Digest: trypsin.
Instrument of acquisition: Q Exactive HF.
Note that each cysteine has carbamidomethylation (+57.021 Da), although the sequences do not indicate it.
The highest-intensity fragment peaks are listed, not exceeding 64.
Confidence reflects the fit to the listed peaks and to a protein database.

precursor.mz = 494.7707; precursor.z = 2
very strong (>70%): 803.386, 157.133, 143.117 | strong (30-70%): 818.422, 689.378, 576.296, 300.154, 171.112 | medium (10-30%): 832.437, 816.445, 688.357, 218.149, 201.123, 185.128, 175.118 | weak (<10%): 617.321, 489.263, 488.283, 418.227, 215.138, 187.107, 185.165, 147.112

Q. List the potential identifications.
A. GLELSAAEAK - 0.99

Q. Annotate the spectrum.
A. 143.117 (a2) | 147.112 (y1) | 171.112 (b2) | 201.123 (y2-17) | 218.149 (y2) | 300.154 (b3) | 418.227 (y4) | 489.263 (y5) | 576.296 (y6) | 689.378 (y7) | 818.422 (y8)

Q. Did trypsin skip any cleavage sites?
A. No missed cleavages.

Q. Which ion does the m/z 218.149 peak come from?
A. m/z 218.149 is assigned as y2, that is, the last 2 residues (AK), charge 1+.

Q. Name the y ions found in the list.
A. y1, y2, y4, y5, y6, y7 and y8.